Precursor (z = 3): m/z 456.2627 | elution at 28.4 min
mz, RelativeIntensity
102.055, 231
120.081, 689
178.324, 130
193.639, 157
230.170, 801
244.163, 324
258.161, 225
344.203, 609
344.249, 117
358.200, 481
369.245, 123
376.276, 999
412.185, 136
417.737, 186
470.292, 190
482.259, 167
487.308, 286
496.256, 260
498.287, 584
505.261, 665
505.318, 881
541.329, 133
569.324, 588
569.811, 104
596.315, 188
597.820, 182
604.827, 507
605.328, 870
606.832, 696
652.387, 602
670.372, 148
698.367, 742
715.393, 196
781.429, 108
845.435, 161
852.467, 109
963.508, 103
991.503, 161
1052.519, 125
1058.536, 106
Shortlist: {"(tmt)-REAEFQ(deam)K(tmt)": "99%"}
Formula: C55[13C]8H101N13[15N]2O18 | Monoisotopic mass: 1365.7658 Da | Precursor error: +0.3 ppm | Intensity explained: 59% | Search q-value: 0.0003 | Precursor neutral mass: 1365.766 Da | Stretches of unproven order: none
Assignments: 376.276 = y1, 505.318 = y2, 652.387 = y3, 781.429 = y4, 852.467 = y5, 193.639 = b1^2, 258.161 = b2^2, 715.393 = b4, 358.200 = b4^2, 991.503 = b6, 496.256 = b6^2, 487.308 = y2-H2O, 498.287 = b2-NH3, 569.324 = b3-NH3, 698.367 = b4-NH3, 845.435 = b5-NH3, 963.508 = a6, 102.055 = immonium E, 120.081 = immonium F, 230.170 = intact tag

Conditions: This one is from Mus musculus. Sample details: strain: C57BL/6J; material: quadriceps muscle; extract: TiO2 phosphopeptide enrichment (acetyl-lysine flow-through); sex: male; mixed groups: young, aged, aged + Corylin, pooled reference. The digestion used trypsin. For these measurements the instrument was Orbitrap Fusion Lumos.